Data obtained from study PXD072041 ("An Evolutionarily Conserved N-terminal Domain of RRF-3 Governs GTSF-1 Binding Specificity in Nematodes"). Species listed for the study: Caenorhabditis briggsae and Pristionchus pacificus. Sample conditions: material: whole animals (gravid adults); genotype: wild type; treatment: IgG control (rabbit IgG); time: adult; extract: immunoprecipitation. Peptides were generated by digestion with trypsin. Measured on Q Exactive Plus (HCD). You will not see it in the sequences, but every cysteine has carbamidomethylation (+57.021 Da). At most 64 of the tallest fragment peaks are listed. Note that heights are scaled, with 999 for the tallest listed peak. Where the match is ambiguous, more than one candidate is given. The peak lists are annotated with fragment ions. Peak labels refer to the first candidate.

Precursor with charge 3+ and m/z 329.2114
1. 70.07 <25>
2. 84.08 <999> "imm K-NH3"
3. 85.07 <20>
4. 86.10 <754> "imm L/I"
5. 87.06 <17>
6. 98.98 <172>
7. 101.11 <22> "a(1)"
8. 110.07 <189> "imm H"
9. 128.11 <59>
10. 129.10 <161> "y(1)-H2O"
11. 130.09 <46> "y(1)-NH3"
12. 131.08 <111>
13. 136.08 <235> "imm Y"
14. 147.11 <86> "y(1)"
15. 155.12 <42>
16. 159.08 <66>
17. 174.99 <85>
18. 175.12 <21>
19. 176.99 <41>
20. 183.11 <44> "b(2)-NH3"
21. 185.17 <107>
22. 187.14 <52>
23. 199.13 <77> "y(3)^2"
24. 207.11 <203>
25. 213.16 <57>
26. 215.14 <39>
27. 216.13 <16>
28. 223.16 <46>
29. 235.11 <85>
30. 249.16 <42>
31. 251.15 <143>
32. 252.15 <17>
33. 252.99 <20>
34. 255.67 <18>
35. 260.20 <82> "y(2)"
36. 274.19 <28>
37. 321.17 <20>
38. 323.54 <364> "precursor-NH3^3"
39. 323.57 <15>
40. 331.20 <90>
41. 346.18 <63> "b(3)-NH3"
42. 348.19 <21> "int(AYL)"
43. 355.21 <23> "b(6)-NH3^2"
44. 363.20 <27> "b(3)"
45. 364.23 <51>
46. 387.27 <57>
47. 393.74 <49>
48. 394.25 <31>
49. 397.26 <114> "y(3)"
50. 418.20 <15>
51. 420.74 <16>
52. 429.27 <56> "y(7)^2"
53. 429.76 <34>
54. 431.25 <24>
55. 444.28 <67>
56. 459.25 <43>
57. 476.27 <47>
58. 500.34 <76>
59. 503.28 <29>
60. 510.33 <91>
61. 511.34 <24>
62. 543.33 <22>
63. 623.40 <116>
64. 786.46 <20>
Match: KAYLLHLK, 99%
Modified residues: none | Theoretical neutral mass: 984.6120 Da | Precursor mass error: +0.3 ppm | Share of listed intensity explained: 58% | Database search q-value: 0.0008 | Source protein: Large ribosomal subunit protein uL18 (WBGene00112017, A0A454XMG8) | Location: 283-290